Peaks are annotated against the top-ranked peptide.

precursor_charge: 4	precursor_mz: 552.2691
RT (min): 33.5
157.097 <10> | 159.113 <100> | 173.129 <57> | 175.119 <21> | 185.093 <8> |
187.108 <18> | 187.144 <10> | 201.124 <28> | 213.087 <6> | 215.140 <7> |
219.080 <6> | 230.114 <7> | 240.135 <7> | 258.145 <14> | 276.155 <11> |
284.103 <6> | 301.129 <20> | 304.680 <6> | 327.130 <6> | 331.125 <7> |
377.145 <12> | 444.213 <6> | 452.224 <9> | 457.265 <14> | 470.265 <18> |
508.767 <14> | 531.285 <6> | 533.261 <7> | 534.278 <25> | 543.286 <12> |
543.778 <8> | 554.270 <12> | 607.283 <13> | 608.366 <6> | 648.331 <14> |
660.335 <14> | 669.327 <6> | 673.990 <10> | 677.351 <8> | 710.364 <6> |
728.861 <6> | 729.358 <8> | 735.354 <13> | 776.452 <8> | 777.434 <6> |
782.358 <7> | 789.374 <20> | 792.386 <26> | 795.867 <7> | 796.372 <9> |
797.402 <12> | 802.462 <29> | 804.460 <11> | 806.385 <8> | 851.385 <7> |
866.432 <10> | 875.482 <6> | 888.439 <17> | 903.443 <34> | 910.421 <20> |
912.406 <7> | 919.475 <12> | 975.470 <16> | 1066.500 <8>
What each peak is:
a2	159.113
b2	187.108
y2-H2O	258.145
y2	276.155
b5-H2O	470.265
y14³⁺	607.283
b11²⁺	648.331
y16³⁺	673.990
y6	782.358
y12²⁺	795.867
y12²⁺ isotope	796.372
y13-NH3²⁺	851.385
y14²⁺	910.421
ID: SVTVTQKVEEH(+57.02)EETFEEK 25%; or SVTVTQK(+57.02)VEEHEETFEEK 10%
Localization is not certain.

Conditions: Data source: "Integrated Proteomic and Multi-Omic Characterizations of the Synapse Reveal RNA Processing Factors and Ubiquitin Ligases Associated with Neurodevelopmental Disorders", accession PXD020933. Species listed for the study: Homo sapiens and Mus musculus. The sample: strain: hiPSC-derived induced neurons; material: induced neurons; time: 3 weeks; extract: postsynaptic density fraction. Digested with trypsin. Run on Q Exactive, fragmented with HCD.